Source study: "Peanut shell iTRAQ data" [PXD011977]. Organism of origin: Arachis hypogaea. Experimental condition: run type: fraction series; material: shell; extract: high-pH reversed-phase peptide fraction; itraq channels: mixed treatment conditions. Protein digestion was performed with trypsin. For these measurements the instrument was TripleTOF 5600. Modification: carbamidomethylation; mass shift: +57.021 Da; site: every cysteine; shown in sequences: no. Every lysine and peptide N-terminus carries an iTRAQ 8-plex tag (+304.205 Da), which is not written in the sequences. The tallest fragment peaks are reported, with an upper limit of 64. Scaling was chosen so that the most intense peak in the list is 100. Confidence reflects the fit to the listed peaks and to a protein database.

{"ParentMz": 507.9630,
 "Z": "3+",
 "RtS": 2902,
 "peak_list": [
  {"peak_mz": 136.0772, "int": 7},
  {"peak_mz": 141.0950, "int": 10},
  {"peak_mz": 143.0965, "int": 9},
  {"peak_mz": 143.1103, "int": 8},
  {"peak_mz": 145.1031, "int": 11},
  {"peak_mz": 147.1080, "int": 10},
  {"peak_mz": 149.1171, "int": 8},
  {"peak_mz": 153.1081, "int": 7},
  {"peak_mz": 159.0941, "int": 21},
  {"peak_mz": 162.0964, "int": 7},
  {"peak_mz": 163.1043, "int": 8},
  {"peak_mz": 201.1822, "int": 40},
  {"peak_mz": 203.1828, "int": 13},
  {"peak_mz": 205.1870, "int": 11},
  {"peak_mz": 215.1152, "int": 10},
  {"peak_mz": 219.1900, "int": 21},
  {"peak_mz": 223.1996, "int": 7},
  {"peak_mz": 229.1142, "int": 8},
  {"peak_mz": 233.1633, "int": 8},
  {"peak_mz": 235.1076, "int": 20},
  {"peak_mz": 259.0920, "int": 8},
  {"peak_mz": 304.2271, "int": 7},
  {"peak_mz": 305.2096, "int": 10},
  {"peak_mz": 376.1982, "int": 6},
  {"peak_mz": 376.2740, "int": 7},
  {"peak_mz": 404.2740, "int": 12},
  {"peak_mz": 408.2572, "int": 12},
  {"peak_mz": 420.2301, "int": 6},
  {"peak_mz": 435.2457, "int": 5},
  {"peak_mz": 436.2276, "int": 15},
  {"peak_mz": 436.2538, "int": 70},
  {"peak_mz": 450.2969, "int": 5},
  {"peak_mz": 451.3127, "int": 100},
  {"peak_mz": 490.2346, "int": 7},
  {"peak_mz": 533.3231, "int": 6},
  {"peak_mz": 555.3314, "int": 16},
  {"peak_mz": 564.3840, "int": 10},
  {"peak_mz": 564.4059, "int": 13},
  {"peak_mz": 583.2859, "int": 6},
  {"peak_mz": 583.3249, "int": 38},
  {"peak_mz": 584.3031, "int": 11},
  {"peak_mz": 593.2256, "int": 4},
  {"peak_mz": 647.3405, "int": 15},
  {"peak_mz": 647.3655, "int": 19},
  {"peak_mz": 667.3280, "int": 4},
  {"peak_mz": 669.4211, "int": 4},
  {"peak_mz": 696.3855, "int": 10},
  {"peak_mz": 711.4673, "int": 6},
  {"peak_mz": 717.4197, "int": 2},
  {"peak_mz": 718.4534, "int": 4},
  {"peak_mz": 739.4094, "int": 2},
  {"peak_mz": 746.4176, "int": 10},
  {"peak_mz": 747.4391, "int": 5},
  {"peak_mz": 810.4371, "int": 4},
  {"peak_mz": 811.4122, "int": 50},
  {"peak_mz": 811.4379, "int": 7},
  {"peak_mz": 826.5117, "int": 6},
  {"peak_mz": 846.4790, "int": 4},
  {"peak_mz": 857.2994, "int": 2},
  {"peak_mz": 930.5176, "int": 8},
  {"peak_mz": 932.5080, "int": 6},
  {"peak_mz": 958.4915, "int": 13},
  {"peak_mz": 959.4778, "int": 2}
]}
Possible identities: {"MFIDFLK": 0.99}
PTMs: only the fixed ones
Formula: C59[13C]14H116N14[15N]2O16S
Mass error: -14.1 ppm
Intensity explained: 39%
Cleavages seen: 6 of 6
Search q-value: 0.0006
Protein's organism: Arachis hypogaea
Observed mass: 1520.867 Da
Marked peaks:
451.3127 → y1 +K
564.4059 → y2 +L
711.4673 → y3 +F
826.5117 → y4 +D
436.2538 → b1 +M
583.3249 → b2 +F
696.3855 → b3 +I
811.4379 → b4 +D
958.4915 → b5 +F
408.2572 → a1
555.3314 → a2
930.5176 → a5
305.2096 → whole tag